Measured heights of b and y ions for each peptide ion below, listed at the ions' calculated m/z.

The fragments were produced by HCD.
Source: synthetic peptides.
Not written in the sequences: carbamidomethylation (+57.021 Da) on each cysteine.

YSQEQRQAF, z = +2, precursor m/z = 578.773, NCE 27
-----
166.086 [369] y1+
237.123 [194] y2+
251.103 [297] b2+
379.161 [72] b3+
453.725 [205] y7++
460.715 [262] b7++
496.233 [427] b8++
497.241 [130] y8++
508.204 [102] b4+
521.283 [266] y4+
636.262 [46] b5+
649.342 [587] y5+
778.384 [1000] y6+
792.363 [156] b6+
906.443 [775] y7+
920.422 [190] b7+
991.459 [153] b8+
993.475 [705] y8+
-----

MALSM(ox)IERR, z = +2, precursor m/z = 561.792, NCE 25
-----
175.119 [371] y1+
203.085 [90] b2+
316.169 [40] b3+
331.220 [1000] y2+
404.211 [46] y6++
460.753 [69] y7++
573.347 [42] y4+
663.320 [81] b6+
792.363 [322] b7+
948.464 [193] b8+
991.535 [46] y8+
-----

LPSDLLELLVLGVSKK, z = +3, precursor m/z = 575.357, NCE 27
-----
147.113 [84] y1+
211.144 [216] b2+
259.668 [14] y5++
275.208 [22] y2+
298.176 [28] b3+
316.211 [121] y6++
362.240 [51] y3+
365.745 [121] y7++
413.203 [57] b4+
422.287 [78] y8++
461.308 [71] y4+
478.829 [52] y9++
518.330 [699] y5+
526.287 [79] b5+
543.350 [20] y10++
599.892 [63] y11++
631.414 [499] y6+
639.371 [31] b6+
656.434 [41] y12++
713.948 [76] y13++
730.482 [320] y7+
757.464 [806] y14++
768.414 [230] b7+
805.990 [1000] y15++
843.566 [87] y8+
881.498 [272] b8+
956.650 [42] y9+
994.582 [180] b9+
1093.650 [82] b10+
-----

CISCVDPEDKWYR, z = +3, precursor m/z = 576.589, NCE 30
-----
175.119 [89] y1+
274.122 [160] b2+
326.682 [12] y4++
338.182 [60] y2+
361.154 [63] b3+
384.195 [19] y5++
448.717 [15] y6++
497.243 [853] y7++
521.185 [17] b4+
524.262 [125] y3+
554.757 [126] y8++
604.291 [124] y9++
652.357 [137] y4+
684.306 [180] y10++
727.822 [1000] y11++
735.280 [45] b6+
767.383 [166] y5+
784.364 [50] y12++
896.426 [59] y6+
993.479 [502] y7+
1108.506 [169] y8+
1207.574 [84] y9+
-----

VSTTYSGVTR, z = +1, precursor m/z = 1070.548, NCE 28
-----
175.119 [1000] y1+
276.167 [178] y2+
375.235 [52] y3+
389.203 [78] b4+
432.257 [172] y4+
519.289 [162] y5+
552.266 [86] b5+
639.298 [45] b6+
682.352 [163] y6+
696.320 [162] b7+
783.400 [80] y7+
795.388 [176] b8+
884.447 [74] y8+
896.436 [50] b9+
-----

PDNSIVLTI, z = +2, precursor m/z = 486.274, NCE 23
-----
132.102 [806] y1+
233.150 [1000] y2+
327.130 [135] b3+
346.234 [112] y3+
527.246 [232] b5+
626.314 [750] b6+
739.398 [414] b7+
-----

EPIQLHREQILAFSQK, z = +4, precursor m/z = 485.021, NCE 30
-----
147.113 [135] y1+
255.140 [70] y4++
275.171 [102] y2+
290.658 [22] y5++
362.203 [545] y3+
452.918 [9] y11+++
453.258 [73] b11+++
490.612 [12] y12+++
502.270 [71] b8++
509.272 [539] y4+
533.298 [26] y13+++
566.299 [45] b9++
570.993 [48] y14+++
580.309 [1000] y5+
603.344 [21] y15+++
610.343 [40] y10++
622.841 [10] b10++
678.873 [78] y11++
679.383 [52] b11++
693.393 [131] y6+
735.415 [75] y12++
799.444 [18] y13++
-----

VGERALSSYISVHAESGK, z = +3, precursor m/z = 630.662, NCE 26
-----
147.113 [131] y1+
204.134 [57] y2+
291.166 [206] y3+
314.656 [277] y6++
364.190 [128] y7++
400.717 [31] b8++
407.706 [358] y8++
420.209 [110] y4+
464.248 [222] y9++
482.248 [163] b9++
491.246 [312] y5+
538.790 [156] b10++
545.780 [69] y10++
582.306 [192] b11++
589.296 [54] y11++
626.362 [38] b6+
628.305 [762] y6+
631.841 [23] b12++
632.812 [35] y12++
689.354 [168] y13++
700.370 [185] b13++
713.394 [66] b7+
727.373 [248] y7+
735.889 [103] b14++
800.410 [517] b15++
800.426 [517] b8+
802.923 [133] y15++
814.405 [1000] y8+
843.926 [67] b16++
872.437 [136] b17++
895.955 [51] y17++
927.489 [241] y9+
963.489 [752] b9+
1076.573 [185] b10+
1090.553 [40] y10+
1163.605 [79] b11+
1262.674 [112] b12+
-----

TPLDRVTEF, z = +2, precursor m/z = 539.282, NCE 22
-----
166.086 [324] y1+
199.108 [185] b2+
295.129 [101] y2+
312.192 [75] b3+
341.698 [12] b6++
392.222 [59] b7++
396.177 [74] y3+
427.219 [25] b4+
440.232 [97] y7++
456.743 [604] b8++
488.759 [1000] y8++
495.245 [18] y4+
583.320 [35] b5+
651.346 [43] y5+
682.388 [133] b6+
766.373 [190] y6+
783.436 [210] b7+
879.457 [344] y7+
912.479 [279] b8+
976.510 [81] y8+
-----